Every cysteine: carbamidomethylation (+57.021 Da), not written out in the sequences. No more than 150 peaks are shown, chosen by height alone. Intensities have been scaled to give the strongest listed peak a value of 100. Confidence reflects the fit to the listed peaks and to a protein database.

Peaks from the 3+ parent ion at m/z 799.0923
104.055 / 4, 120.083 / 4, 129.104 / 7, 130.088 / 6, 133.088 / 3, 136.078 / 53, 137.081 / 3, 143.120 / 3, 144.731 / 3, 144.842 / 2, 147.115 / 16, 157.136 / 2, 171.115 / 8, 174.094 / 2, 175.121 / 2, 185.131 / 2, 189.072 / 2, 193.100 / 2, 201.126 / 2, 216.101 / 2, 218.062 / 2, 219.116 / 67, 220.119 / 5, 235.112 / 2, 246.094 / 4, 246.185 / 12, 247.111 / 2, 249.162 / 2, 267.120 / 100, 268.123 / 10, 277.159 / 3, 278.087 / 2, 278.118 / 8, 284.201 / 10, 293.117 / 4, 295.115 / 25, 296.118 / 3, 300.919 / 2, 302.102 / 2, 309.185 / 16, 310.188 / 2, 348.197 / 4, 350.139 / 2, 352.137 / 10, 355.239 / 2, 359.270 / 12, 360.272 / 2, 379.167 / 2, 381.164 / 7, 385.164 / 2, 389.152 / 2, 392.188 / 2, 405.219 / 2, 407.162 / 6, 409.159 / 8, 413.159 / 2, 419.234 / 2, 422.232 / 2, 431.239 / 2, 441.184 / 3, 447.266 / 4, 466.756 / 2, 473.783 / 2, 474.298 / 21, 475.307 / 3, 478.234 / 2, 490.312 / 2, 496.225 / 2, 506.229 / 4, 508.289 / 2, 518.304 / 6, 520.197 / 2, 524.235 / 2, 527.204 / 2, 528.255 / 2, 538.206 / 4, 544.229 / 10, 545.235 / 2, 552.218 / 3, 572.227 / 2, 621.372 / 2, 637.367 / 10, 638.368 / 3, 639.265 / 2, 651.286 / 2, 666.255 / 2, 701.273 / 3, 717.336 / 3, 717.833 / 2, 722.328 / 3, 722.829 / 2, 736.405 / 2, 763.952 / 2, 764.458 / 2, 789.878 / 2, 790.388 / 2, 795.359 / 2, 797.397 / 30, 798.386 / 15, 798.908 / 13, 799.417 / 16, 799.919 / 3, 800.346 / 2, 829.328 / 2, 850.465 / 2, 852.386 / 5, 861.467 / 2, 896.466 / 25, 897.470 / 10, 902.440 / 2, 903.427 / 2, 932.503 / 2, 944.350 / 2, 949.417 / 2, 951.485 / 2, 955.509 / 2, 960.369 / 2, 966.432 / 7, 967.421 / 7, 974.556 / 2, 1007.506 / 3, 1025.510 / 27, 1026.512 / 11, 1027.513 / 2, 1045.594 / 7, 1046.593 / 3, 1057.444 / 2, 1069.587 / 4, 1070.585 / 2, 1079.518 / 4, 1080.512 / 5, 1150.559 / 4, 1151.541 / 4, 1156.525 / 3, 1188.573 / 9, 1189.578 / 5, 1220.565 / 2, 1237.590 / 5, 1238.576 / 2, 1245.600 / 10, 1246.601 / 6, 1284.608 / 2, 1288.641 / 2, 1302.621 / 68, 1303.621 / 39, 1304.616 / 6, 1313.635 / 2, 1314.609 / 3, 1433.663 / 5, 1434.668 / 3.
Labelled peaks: 147.115: y1, 508.289: y4, 621.372: y5, 736.405: y6, 1237.590: y11, 171.115: b2, 284.201: b3, 861.467: b8, 431.239: b8^2, 974.556: b9, 1045.594: b10, 129.104: y1-H2O, 130.088: y1-NH3, 1220.565: y11-NH3, 422.232: b8-H2O^2, 143.120: a2, 104.055: M immonium, 1046.593: b10 isotope
Possible peptides: {"LGIPHNQTIAIGDNTNDLTM[+15.9949]IK": 0.90}
Formula: C102H171N29O35S
Calculated mass: 2394.2213 Da
Mass error: +14.1 ppm
Explained intensity: 8%
Bond coverage: 10 of 21
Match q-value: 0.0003
Precursor neutral mass: 2394.255 Da
Probably co-isolated: YMGGYEVCYNLVK (2+, m/z 798.38): 246.185: y2, 295.115: b2, 352.137: b3, 359.270: y3, 409.159: b4, 572.227: b5, 701.273: b6, 960.369: b8

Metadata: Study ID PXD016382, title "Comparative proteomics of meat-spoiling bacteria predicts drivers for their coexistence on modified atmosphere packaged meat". The sample: material: bacterial cells; medium: meat simulation medium; time: exponential growth phase. The proteins were cleaved with trypsin. The peptide ions were fragmented by HCD; the mass spectrometer was Q Exactive HF-X.